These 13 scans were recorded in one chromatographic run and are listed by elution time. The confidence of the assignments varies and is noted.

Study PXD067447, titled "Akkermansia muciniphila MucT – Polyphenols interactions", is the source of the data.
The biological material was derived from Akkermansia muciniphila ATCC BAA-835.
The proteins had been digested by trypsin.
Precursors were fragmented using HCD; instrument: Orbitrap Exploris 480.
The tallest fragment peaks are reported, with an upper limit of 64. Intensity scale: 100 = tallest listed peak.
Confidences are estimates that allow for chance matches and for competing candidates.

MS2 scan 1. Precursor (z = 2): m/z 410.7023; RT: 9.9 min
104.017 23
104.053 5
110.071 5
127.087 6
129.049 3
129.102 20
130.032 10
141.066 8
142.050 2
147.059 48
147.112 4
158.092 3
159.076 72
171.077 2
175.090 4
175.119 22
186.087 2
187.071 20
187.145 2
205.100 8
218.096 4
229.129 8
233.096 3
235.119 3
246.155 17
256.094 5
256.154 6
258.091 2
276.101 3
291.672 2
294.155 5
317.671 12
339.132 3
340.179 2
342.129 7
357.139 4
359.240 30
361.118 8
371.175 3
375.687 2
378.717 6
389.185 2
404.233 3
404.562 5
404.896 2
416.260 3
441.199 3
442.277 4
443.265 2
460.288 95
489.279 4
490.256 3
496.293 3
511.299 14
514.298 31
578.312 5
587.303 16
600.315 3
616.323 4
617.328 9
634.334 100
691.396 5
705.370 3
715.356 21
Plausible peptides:
* DAC[Propionamide]TIAR	probable, 90%
Marked peaks: [(158.09, "y1-NH3"), (159.08, "a2"), (175.12, "y1"), (187.07, "b2"), (229.13, "y2-NH3"), (246.16, "y2"), (258.09, "int C[Propionamide]T-H2O"), (276.10, "int C[Propionamide]T"), (317.67, "y5^2"), (359.24, "y3"), (361.12, "b3"), (371.18, "int C[Propionamide]TI-H2O"), (389.19, "int C[Propionamide]TI"), (442.28, "y4-H2O"), (443.27, "y4-NH3"), (460.29, "y4"), (616.32, "y5-H2O"), (634.33, "y5"), (705.37, "y6")]

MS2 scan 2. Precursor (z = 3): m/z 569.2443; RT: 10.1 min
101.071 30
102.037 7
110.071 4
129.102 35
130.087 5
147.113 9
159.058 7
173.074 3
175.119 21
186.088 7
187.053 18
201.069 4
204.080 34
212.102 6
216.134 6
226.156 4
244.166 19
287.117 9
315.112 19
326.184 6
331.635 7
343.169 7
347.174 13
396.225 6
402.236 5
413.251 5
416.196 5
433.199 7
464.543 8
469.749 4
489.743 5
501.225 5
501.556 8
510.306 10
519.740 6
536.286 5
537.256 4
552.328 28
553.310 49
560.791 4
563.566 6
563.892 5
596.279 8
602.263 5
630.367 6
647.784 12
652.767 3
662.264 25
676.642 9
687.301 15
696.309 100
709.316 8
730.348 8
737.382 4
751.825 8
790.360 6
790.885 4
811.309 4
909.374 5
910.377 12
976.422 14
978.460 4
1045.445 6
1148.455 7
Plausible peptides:
* [Delta:H(2)C(2)]-CGQPCSKGEKPCDCPK	probable, 85%
Marked peaks: [(101.07, "imm Q"), (102.04, "a1"), (129.10, "y1-H2O"), (130.09, "y1-NH3"), (147.11, "y1"), (159.06, "a2"), (173.07, "int PC-CO"), (186.09, "int GQ"), (187.05, "b2"), (201.07, "int PC"), (216.13, "int SK"), (226.16, "y2-H2O"), (244.17, "y2"), (287.12, "a3"), (315.11, "b3"), (331.64, "y6^2"), (347.17, "y3"), (416.20, "int PCSK"), (464.54, "y13^3"), (563.57, "parent-NH3^3"), (596.28, "y11^2"), (602.26, "int PCSKGE"), (647.78, "y12^2"), (662.26, "y6"), (687.30, "y13-H2O^2"), (696.31, "y13^2"), (751.83, "y14-NH3^2"), (790.36, "y7"), (976.42, "y9")]

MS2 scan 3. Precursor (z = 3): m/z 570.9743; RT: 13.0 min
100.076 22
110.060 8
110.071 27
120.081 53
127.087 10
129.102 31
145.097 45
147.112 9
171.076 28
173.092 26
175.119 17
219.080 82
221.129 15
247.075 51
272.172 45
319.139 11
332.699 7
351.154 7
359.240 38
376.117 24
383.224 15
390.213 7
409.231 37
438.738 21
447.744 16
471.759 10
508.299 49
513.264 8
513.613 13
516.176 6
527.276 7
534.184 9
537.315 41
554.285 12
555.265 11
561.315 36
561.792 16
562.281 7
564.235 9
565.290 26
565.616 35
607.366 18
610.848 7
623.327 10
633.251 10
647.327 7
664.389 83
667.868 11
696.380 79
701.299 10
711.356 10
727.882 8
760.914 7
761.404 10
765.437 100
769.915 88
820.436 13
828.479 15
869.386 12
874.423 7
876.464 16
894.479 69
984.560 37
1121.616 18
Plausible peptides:
* ATFGNVHGVYKPGHVK	confident, 99%
Marked peaks: [(110.07, "imm H"), (120.08, "imm F"), (129.10, "y1-H2O"), (145.10, "a2"), (147.11, "y1"), (173.09, "b2"), (319.14, "int FGN"), (513.61, "y14^3"), (537.32, "y5"), (561.32, "y10^2"), (565.29, "parent-NH3^3"), (610.85, "y11^2"), (667.87, "y12^2"), (696.38, "y13^2"), (761.40, "y14-NH3^2"), (769.92, "y14^2"), (820.44, "y15^2"), (828.48, "y7"), (984.56, "y9"), (1121.62, "y10")]

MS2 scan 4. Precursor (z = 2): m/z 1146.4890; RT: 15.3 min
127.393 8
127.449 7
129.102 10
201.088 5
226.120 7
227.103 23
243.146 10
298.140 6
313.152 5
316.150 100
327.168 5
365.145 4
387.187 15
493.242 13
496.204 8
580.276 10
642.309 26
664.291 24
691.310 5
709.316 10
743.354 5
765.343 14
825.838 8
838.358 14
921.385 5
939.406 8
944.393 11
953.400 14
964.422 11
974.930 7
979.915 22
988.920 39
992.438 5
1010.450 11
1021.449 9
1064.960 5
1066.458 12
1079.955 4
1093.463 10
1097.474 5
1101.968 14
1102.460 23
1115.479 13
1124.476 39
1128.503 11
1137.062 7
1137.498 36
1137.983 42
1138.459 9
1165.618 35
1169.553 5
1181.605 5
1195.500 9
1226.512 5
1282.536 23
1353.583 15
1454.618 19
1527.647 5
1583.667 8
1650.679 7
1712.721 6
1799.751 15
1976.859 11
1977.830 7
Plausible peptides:
* YSNKSEETASETAETPASAPEA with a sodium ion in place of a proton (+21.982 Da); the site is not settled	probable, 90%
Marked peaks: [(201.09, "y2-H2O"), (227.10, "int PE"), (243.15, "int NK"), (298.14, "y3-H2O"), (316.15, "y3"), (327.17, "int PASA"), (365.15, "b3"), (387.19, "y4"), (493.24, "b4"), (580.28, "b5"), (642.31, "y7"), (664.29, "b12^2"), (691.31, "b6-H2O"), (709.32, "b6"), (743.35, "y8"), (825.84, "b15^2"), (838.36, "b7"), (921.39, "b8-H2O"), (939.41, "b8"), (944.39, "b18-H2O^2"), (953.40, "b18^2"), (964.42, "y19^2"), (979.92, "b19-H2O^2"), (988.92, "b19^2"), (992.44, "b9-H2O"), (1010.45, "b9"), (1021.45, "y20^2"), (1064.96, "y21^2"), (1066.46, "y11"), (1093.46, "b21-NH3^2"), (1097.47, "b10"), (1101.97, "b21^2"), (1102.46, "b21^2+i"), (1137.50, "parent-H2O^2"), (1137.98, "parent-NH3^2"), (1195.50, "y12"), (1226.51, "b11"), (1282.54, "y13"), (1353.58, "y14"), (1454.62, "y15"), (1583.67, "y16"), (1650.68, "b15"), (1712.72, "y17"), (1799.75, "y18"), (1976.86, "b19")]

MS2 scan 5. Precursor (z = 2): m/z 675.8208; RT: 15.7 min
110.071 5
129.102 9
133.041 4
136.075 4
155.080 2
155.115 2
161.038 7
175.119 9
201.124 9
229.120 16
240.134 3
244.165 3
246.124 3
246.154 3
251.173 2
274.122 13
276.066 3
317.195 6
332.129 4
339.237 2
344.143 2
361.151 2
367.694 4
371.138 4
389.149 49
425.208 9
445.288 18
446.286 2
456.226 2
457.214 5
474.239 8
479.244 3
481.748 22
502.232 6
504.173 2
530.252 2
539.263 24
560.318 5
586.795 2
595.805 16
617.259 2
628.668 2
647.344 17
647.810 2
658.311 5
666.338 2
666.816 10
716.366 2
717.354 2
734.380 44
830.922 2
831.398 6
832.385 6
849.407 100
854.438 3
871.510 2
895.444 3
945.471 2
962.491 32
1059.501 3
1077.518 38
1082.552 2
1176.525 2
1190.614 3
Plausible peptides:
* GCLDIDSSDKAAR	confident, 99%
Marked peaks: [(133.04, "a2"), (161.04, "b2"), (175.12, "y1"), (201.12, "int LD-CO"), (229.12, "int LD"), (246.12, "a3"), (246.15, "y2"), (274.12, "b3"), (317.20, "y3"), (332.13, "int CLD"), (344.14, "int DID"), (361.15, "a4"), (367.69, "y7^2"), (371.14, "b4-H2O"), (389.15, "b4"), (425.21, "y8^2"), (445.29, "y4"), (474.24, "a5"), (481.75, "y9^2"), (502.23, "b5"), (539.26, "y10^2"), (560.32, "y5"), (586.80, "y11-H2O^2"), (595.81, "y11^2"), (617.26, "b6"), (647.34, "y6"), (666.82, "parent-H2O^2"), (716.37, "y7-H2O"), (717.35, "y7-NH3"), (734.38, "y7"), (831.40, "y8-H2O"), (832.39, "y8-NH3"), (849.41, "y8"), (945.47, "y9-NH3"), (962.49, "y9"), (1059.50, "y10-H2O"), (1077.52, "y10"), (1176.53, "b12")]

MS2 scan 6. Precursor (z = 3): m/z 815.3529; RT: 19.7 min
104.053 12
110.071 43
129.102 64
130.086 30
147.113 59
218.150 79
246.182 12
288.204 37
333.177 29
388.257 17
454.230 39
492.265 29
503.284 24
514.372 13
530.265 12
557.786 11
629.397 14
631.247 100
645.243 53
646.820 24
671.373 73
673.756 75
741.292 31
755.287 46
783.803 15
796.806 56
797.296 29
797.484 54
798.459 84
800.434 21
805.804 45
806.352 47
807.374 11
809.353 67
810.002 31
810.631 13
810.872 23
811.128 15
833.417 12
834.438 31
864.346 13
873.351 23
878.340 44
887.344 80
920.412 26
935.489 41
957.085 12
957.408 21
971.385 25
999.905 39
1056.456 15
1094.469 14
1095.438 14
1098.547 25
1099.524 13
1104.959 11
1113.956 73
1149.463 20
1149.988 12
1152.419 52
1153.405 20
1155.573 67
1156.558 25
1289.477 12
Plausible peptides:
* M[Oxidation]RESAT[Dehydrated]CSQCGHGYTYPAGLDAK	unlikely, 30%
* M[Oxidation]RE[Dehydrated]SATCSQCGHGYTYPAGLDAK	unlikely, 20%
* M[Oxidation]RES[Dehydrated]ATCSQCGHGYTYPAGLDAK	unlikely, 20%
* M[Oxidation]RESATCS[Dehydrated]QCGHGYTYPAGLDAK	unlikely, 20%
Marked peaks, assuming the first: [(104.05, "imm M"), (110.07, "imm H"), (129.10, "y1-H2O"), (130.09, "y1-NH3"), (147.11, "y1"), (218.15, "y2"), (333.18, "y3"), (454.23, "int PAGLD"), (503.28, "y5"), (645.24, "b12^2"), (646.82, "y12^2"), (671.37, "y7"), (673.76, "b13^2"), (755.29, "b14^2"), (796.81, "b15-H2O^2"), (797.30, "b15-NH3^2"), (805.80, "b15^2"), (809.35, "parent-H2O^3"), (834.44, "y8"), (864.35, "b8"), (878.34, "b16-H2O^2"), (887.34, "b16^2"), (935.49, "y9"), (971.39, "b18^2"), (999.91, "b19^2"), (1056.46, "b20^2"), (1098.55, "y10"), (1104.96, "b21-H2O^2"), (1113.96, "b21^2"), (1149.46, "b22^2"), (1152.42, "b11"), (1155.57, "y11"), (1289.48, "b12")]

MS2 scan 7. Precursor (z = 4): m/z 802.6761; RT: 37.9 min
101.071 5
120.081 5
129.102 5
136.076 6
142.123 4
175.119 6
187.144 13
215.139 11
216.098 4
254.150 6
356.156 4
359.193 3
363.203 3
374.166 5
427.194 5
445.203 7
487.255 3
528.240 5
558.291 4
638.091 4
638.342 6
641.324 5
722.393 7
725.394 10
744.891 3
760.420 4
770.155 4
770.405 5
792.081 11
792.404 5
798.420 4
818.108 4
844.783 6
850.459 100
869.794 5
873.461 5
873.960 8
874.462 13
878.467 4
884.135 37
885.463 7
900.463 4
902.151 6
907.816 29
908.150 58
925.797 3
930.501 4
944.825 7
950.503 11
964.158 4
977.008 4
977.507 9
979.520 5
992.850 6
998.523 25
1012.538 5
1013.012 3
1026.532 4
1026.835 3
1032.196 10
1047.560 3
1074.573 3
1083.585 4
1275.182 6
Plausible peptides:
* ITGSQATPC[Propionamide]ISEFSLFRQPAGAVRPSIFR	unlikely, 25%
Marked peaks: [(101.07, "imm Q"), (120.08, "imm F"), (175.12, "y1"), (187.14, "a2"), (215.14, "b2"), (216.10, "int SQ"), (254.15, "b3-H2O"), (359.19, "b4"), (374.17, "int TGSQ"), (487.26, "b5"), (558.29, "b6"), (641.32, "b7-H2O"), (722.39, "y19^3"), (798.42, "parent-NH3^4"), (818.11, "y21^3"), (850.46, "y22^3"), (884.14, "y23^3"), (907.82, "y24^3"), (908.15, "y24^3+i"), (950.50, "y25^3"), (979.52, "y26^3"), (998.52, "y27^3"), (1032.20, "y28^3"), (1074.57, "y19-NH3^2"), (1275.18, "y22^2")]

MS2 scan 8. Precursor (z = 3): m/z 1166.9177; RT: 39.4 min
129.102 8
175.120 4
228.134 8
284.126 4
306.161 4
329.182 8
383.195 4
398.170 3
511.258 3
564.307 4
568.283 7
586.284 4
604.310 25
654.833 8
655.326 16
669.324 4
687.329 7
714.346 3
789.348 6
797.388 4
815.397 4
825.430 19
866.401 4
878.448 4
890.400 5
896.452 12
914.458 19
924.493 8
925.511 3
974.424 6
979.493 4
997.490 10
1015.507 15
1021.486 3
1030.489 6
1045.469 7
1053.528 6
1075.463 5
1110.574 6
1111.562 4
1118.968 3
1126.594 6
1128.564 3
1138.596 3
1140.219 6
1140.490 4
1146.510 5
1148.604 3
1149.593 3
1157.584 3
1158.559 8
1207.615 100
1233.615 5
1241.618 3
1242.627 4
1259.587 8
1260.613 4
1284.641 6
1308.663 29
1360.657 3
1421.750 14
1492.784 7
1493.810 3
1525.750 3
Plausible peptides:
* VQTPSGGSTVTP[Oxidation]NGEIYDGQALTPGEVGISYVMR isolated at M+2	probable, 90%
Marked peaks: [(175.12, "y1"), (228.13, "b2"), (284.13, "int PGE"), (306.16, "y2"), (329.18, "b3"), (383.20, "int PGEV"), (568.28, "y4"), (604.31, "y11^2"), (654.83, "y12^2"), (655.33, "y5"), (714.35, "b8"), (797.39, "b9-H2O"), (815.40, "b9"), (825.43, "y7"), (896.45, "b10-H2O"), (914.46, "b10"), (924.49, "y8"), (997.49, "b11-H2O"), (1015.51, "b11"), (1053.53, "y9"), (1110.57, "y10"), (1128.56, "b12"), (1207.62, "y11"), (1241.62, "y23^2"), (1308.66, "y12"), (1421.75, "y13"), (1492.78, "y14")]

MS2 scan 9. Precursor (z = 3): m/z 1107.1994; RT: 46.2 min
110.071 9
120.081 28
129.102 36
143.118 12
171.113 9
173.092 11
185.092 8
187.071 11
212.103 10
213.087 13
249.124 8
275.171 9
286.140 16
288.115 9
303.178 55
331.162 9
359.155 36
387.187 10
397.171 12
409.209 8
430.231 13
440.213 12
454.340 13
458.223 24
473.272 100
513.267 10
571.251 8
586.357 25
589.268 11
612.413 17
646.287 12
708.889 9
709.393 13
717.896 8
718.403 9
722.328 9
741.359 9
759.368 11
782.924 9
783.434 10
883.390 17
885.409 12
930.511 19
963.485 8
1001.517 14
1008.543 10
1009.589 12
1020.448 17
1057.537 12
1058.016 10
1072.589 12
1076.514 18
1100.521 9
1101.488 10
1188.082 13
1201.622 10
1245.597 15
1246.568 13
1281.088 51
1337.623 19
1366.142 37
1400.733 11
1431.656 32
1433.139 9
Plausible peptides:
* ATGEVMGIADNFGMAYYKAQEAAGC[Propionamide]ILPTAGK	likely, 70%
Marked peaks: [(120.08, "imm F"), (129.10, "y1-H2O"), (143.12, "int GI-CO"), (171.11, "int GI"), (173.09, "b2"), (187.07, "int GE"), (212.10, "b3-H2O"), (275.17, "y3"), (286.14, "int GEV"), (331.16, "a4"), (359.16, "b4"), (387.19, "int TGEV"), (430.23, "a5"), (440.21, "b5-H2O"), (458.22, "b5"), (473.27, "y5"), (571.25, "b6-H2O"), (586.36, "y6"), (589.27, "b6"), (646.29, "b7"), (741.36, "b8-H2O"), (759.37, "b8"), (930.51, "y9"), (963.49, "y18^2"), (1057.54, "y20^2"), (1072.59, "y11"), (1188.08, "y22^2"), (1201.62, "y12"), (1245.60, "y23^2"), (1366.14, "y26^2"), (1400.73, "y14")]

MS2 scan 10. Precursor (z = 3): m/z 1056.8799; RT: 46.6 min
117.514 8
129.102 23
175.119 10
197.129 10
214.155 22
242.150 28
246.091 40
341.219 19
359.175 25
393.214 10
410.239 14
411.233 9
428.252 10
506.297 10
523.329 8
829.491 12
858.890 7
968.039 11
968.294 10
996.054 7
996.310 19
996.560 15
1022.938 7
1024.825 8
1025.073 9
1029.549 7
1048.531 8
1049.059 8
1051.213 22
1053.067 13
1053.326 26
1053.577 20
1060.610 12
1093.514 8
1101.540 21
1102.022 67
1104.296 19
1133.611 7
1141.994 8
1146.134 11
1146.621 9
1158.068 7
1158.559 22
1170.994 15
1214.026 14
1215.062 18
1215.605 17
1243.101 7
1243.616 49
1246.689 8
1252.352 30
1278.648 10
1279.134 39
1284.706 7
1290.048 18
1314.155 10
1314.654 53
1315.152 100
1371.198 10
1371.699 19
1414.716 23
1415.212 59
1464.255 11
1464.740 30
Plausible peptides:
* QLVSIAAGLIPFLEHDDAN[Deamidated]RALMGSNMQR	unlikely, 35%
* QLVSIAAGLIPFLEHDDANRALMGSNMQ[Deamidated]R	unlikely, 20%
* QLVSIAAGLIPFLEHDDANRALMGSN[Deamidated]MQR	unlikely, 20%
Marked peaks, assuming the first: [(175.12, "y1"), (214.16, "a2"), (242.15, "b2"), (341.22, "b3"), (410.24, "b4-H2O"), (411.23, "b4-NH3"), (428.25, "b4"), (523.33, "b5-H2O"), (858.89, "y15^2"), (1051.21, "parent-NH3^3"), (1093.51, "y19-NH3^2"), (1102.02, "y19^2"), (1158.56, "y20^2"), (1243.62, "y22^2"), (1279.13, "y23^2"), (1314.65, "y24^2"), (1315.15, "y24^2+i"), (1371.20, "y25^2"), (1371.70, "y25^2+i"), (1414.72, "y26^2"), (1415.21, "y26^2+i"), (1464.26, "y27^2")]

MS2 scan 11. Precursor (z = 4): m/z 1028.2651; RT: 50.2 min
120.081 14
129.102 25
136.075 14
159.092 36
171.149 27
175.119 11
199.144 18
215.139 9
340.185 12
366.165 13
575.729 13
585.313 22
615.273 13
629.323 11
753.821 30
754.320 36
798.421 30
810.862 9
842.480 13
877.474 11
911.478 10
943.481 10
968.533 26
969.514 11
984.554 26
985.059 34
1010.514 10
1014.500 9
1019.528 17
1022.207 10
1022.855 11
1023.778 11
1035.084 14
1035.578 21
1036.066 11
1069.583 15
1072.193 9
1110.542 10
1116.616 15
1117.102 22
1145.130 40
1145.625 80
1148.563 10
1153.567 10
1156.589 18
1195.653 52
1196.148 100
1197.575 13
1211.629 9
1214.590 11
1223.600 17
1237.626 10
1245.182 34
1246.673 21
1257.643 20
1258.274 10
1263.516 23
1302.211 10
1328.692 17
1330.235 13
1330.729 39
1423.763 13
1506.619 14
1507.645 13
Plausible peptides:
* RLDDDPYGDCIWGIVTGYTPQAAMRIASETKPLVISR isolated at M+2	likely, 70%
* RLDDDPYGDCIWGIVTGYTPQ[Deamidated]AAMRIASETKPLVISR isolated at M+1	unlikely, 20%
Marked peaks, assuming the first: [(136.08, "imm Y"), (159.09, "imm W"), (175.12, "y1"), (575.73, "b10^2"), (615.27, "b5"), (753.82, "b13^2"), (754.32, "b13^2+i"), (984.55, "y18^2"), (985.06, "y18^2+i"), (1035.08, "y19^2"), (1035.58, "y19^2+i"), (1116.62, "y20^2"), (1145.13, "y21^2"), (1145.63, "y21^2+i"), (1195.65, "y22^2"), (1196.15, "y22^2+i"), (1245.18, "y23^2"), (1263.52, "b11"), (1330.24, "y25^2"), (1330.73, "y25^2+i"), (1506.62, "b13")]

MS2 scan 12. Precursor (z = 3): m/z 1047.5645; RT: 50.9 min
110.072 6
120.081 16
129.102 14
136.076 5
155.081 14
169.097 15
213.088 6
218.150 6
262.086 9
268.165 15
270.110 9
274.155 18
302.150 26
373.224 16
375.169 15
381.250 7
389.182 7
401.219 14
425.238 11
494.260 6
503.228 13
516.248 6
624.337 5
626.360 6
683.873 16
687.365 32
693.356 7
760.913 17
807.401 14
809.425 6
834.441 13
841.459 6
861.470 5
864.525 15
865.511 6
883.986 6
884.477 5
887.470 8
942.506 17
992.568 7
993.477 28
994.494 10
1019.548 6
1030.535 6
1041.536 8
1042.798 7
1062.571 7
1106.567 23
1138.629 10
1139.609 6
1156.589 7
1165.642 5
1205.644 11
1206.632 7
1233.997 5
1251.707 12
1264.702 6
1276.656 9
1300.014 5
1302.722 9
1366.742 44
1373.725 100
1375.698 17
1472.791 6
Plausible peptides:
* M[Oxidation]NIQPKITPVLDPGFVPAVLWNQAFEAK isolated at M+1	confident, 99%
Marked peaks: [(120.08, "imm F"), (129.10, "y1-H2O"), (155.08, "int PG"), (169.10, "int PA"), (213.09, "int DP"), (218.15, "y2"), (262.09, "b2"), (268.17, "int VPA"), (270.11, "int DPG"), (302.15, "int PGF"), (375.17, "b3"), (381.25, "int PAVL"), (401.22, "int PGFV"), (425.24, "int PVLD"), (494.26, "y4"), (503.23, "b4"), (626.36, "b11^2"), (683.87, "b12^2"), (687.37, "y12^2"), (693.36, "y6"), (760.91, "b14^2"), (807.40, "y7"), (834.44, "b15^2"), (841.46, "b7"), (883.99, "b16^2"), (887.47, "y16^2"), (942.51, "b8"), (993.48, "y8"), (1106.57, "y9"), (1138.63, "b10"), (1251.71, "b11"), (1276.66, "y11"), (1366.74, "b12"), (1373.73, "y12"), (1472.79, "y13")]

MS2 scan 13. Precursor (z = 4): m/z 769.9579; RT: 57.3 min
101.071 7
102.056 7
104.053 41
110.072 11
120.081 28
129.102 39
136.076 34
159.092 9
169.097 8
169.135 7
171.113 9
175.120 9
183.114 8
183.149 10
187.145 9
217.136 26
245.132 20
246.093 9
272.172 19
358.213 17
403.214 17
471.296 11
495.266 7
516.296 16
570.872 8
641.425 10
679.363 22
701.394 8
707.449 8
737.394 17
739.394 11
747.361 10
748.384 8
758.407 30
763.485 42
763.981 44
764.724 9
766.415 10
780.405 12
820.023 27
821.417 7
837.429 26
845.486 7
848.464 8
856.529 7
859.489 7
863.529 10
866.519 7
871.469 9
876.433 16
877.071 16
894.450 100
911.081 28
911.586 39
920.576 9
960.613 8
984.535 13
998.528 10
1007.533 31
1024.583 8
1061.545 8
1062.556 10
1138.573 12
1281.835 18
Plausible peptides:
* MNIKTLKILIIPFLLSVMLGGTYLMPR isolated at M+1	confident, 99%
Marked peaks: [(104.05, "imm M"), (120.08, "imm F"), (136.08, "imm Y"), (171.11, "int LG"), (175.12, "y1"), (217.14, "int ML-CO"), (245.13, "int ML"), (246.09, "b2"), (272.17, "y2"), (358.21, "int IPF"), (403.21, "y3"), (471.30, "int IIPF"), (495.27, "y9-H2O^2"), (516.30, "y4"), (641.43, "b11^2"), (679.36, "y5"), (701.39, "b6"), (763.49, "b13^2"), (763.98, "b13^2+i"), (780.41, "y6"), (820.02, "b14^2"), (837.43, "y7"), (876.43, "y8-H2O"), (894.45, "y8"), (911.08, "b16-H2O^2"), (911.59, "b16-H2O^2+i"), (960.61, "b17-H2O^2"), (1007.53, "y9"), (1138.57, "y10"), (1281.84, "b11")]